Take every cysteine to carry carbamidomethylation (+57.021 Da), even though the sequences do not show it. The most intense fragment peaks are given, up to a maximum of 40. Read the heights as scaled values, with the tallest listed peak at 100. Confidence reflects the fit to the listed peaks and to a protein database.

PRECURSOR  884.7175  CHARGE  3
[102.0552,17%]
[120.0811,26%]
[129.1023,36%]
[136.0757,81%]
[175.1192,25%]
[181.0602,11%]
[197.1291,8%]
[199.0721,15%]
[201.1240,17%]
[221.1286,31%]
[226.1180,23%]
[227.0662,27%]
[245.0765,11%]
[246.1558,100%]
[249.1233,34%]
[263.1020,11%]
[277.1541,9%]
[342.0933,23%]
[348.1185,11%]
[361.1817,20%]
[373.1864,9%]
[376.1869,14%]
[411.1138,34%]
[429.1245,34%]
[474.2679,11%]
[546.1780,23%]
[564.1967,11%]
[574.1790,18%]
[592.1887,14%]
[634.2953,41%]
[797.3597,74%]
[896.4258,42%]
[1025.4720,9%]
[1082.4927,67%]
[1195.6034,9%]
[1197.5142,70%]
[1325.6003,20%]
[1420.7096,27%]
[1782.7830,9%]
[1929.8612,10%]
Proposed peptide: EDDSYLFDLDNKDGEVYCIDAR, almost certain
Mods: only the fixed ones
Chemical formula: C113H166N28O44S
Theoretical neutral mass: 2651.1333 Da
Intensity explained: 71%
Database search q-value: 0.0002
Neutral mass: 2651.131 Da
Labelled peaks: 102.06 = a1 | 120.08 = imm(F) | 136.08 = imm(Y) | 175.12 = y1 | 227.07 = b2-H2O | 245.08 = b2 | 246.16 = y2 | 263.10 = int. FD | 277.15 = int. YL | 342.09 = b3-H2O | 361.18 = y3 | 376.19 = int. LFD | 429.12 = b4-H2O | 474.27 = y4 | 592.19 = b5-H2O | 634.30 = y5 | 797.36 = y6 | 896.43 = y7 | 1025.47 = y8 | 1082.49 = y9 | 1197.51 = y10 | 1325.60 = y11 | 1782.78 = y15 | 1929.86 = y16

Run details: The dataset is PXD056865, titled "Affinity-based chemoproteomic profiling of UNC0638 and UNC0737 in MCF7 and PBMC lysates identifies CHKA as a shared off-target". Sample origin: Homo sapiens. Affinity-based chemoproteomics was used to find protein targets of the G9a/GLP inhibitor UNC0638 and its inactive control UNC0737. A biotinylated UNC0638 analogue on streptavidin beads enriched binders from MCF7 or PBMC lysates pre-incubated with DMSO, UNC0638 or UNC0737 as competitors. Sample details: strain: MCF7; material: whole cell lysate; extract: affinity pull-down on immobilised UNC0965 (biotinylated UNC0638). Digestion: trypsin. Instrument | Q Exactive. Fragments with a clear isotope pattern were recalculated as singly charged ions.